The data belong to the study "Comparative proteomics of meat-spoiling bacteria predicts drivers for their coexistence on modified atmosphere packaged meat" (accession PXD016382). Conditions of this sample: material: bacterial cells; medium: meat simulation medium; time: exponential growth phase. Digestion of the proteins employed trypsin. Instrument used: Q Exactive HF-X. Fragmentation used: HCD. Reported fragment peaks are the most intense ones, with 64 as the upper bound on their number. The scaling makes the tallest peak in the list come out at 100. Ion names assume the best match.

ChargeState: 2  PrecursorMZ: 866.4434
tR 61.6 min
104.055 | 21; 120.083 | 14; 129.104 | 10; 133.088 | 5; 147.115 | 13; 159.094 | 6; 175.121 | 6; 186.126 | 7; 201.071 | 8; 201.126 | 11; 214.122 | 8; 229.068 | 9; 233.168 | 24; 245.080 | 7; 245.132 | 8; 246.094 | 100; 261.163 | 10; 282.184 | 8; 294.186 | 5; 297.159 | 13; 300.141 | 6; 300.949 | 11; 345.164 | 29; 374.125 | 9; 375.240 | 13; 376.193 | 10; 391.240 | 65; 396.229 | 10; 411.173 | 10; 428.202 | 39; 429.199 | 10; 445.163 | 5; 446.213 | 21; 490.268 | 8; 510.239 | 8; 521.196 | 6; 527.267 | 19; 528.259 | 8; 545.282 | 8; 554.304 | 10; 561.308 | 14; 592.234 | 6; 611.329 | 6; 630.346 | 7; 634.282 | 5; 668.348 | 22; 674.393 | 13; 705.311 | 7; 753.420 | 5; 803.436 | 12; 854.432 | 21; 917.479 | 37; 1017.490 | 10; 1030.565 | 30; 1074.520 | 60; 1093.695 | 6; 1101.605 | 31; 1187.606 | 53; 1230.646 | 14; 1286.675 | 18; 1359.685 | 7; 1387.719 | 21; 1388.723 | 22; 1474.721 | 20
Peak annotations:
| m/z | ion |
|---|---|
| 104.055 | immonium M |
| 120.083 | immonium F |
| 129.104 | y1-H2O+ |
| 147.115 | y1+ |
| 159.094 | immonium W |
| 186.126 | int NV-CO |
| 201.126 | int VT |
| 214.122 | int NV |
| 229.068 | b2-NH3+ |
| 245.132 | int PF |
| 246.094 | b2+ |
| 294.186 | y2+ |
| 345.164 | b3+ |
| 391.240 | y3+ |
| 428.202 | b4-H2O+ |
| 446.213 | b4+ |
| 527.267 | b5-H2O+ |
| 528.259 | b5-NH3+ |
| 545.282 | b5+ |
| 554.304 | y4+ |
| 611.329 | y5+ |
| 668.348 | y6+ |
| 854.432 | y7+ |
| 1017.490 | y8+ |
| 1074.520 | y9+ |
| 1187.606 | y10+ |
| 1286.675 | y11+ |
| 1387.719 | y12+ |
| 1388.723 | y12+ isotope |
First choice: MNVTVLGYWGGYPFK (very high)
Mods: none
Elemental formula: C84H118N18O20S
Calculated monoisotopic mass: 1730.8490 Da
Precursor error: +13.4 ppm
Cleavages seen: 13 of 14
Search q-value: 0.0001
Order not fixed by the main ion series: M1-N2